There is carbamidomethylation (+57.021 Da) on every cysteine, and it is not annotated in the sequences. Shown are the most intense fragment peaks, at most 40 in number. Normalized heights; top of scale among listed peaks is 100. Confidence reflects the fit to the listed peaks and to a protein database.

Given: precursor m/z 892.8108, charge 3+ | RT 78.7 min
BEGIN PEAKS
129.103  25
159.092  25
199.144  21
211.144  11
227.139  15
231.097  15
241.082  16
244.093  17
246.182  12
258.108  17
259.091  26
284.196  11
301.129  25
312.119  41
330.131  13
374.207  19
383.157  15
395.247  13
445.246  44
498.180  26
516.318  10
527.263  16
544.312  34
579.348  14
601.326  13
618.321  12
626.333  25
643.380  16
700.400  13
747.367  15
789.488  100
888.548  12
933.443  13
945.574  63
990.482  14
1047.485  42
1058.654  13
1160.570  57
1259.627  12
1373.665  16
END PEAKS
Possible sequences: {"EEAADLSSLKSMLDQLGVPLYAVVK": "90%"}
PTMs: none
Formula: C119H198N28O39S
Calculated monoisotopic mass: 2675.4092 Da
Backbone bonds with an ion: 8 of 24
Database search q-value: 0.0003
Protein: Peroxiredoxin-like 2A (PRXL2A, Q9BRX8)
Species: Homo sapiens
Measured neutral mass: 2675.411 Da
Assignments: 246.182 y2 | 579.348 y5 | 789.488 y7 | 395.247 y7(2+) | 888.548 y8 | 945.574 y9 | 1058.654 y10 | 259.091 b2 | 330.131 b3 | 129.103 y1-H2O | 241.082 b2-H2O | 312.119 b3-H2O | 383.157 b4-H2O | 498.180 b5-H2O | 231.097 a2 | 199.144 VV internal | 211.144 PL internal | 244.093 DQ internal | 258.108 AAD internal | 374.207 PLY internal | 445.246 PLYA internal | 544.312 PLYAV internal | 643.380 PLYAVV internal

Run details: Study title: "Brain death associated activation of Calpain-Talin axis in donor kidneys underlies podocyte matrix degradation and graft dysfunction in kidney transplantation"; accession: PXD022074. The sample is from Homo sapiens. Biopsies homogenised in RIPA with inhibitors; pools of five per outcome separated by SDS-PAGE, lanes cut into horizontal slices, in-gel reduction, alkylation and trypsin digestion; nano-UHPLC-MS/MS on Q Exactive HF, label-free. Recorded for this sample: run type: fraction series; material: kidney cortex biopsy, pooled; fraction: gel slice 20. Enzyme used for proteolysis: trypsin. The instrument in this experiment was Q Exactive HF.